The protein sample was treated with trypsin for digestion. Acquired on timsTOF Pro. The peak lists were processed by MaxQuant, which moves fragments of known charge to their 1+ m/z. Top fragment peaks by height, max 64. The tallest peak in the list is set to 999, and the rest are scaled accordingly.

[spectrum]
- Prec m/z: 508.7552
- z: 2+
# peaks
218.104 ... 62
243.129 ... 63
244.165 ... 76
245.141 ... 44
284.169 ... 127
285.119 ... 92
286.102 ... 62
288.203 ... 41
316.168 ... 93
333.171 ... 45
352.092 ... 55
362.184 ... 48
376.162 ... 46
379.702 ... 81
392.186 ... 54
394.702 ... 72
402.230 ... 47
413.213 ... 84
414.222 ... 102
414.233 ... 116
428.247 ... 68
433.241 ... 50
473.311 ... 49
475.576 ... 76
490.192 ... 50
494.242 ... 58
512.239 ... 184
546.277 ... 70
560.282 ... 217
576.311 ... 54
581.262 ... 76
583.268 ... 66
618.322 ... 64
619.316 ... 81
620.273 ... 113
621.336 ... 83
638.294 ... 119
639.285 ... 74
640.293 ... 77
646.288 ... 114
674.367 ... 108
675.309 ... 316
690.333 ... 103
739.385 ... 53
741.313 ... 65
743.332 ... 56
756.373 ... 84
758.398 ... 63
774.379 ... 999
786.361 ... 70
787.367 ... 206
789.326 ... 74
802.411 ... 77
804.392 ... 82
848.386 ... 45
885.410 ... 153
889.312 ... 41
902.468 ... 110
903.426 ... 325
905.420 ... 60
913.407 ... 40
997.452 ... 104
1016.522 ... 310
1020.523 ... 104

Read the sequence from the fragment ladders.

The precursor at m/z 508.7552 with charge 2+ has a neutral mass of 1015.496 Da.

Series: y; read from: C-terminus; start: water plus a proton (19.018):
y2 284.169: +265.151 = perhaps H + K (order unknown)
y3 413.213: +129.044 = E
y4 560.282: +147.069 = F
y5 675.309: +115.027 = D
y6 774.379: +99.070 = V
y7 903.426: +129.047 = E
From the end of the y ladder to the whole peptide (MH+): 113.08 = L/I

Together the steps give LEVDFE{265.151}, with each open stretch written as its mass. L = Leu or Ile.

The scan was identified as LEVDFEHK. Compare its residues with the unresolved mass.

Gap 265.151 -> HK (265.154)
Calculated mass 1015.497 Da; observed 1015.496 Da.

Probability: 99%
Ion assignments: y2 284.169, y3 413.213, y4 560.282, y5 675.309, y6 774.379, y7 903.426, b2 243.129, y6-18 756.373, y7-18 885.410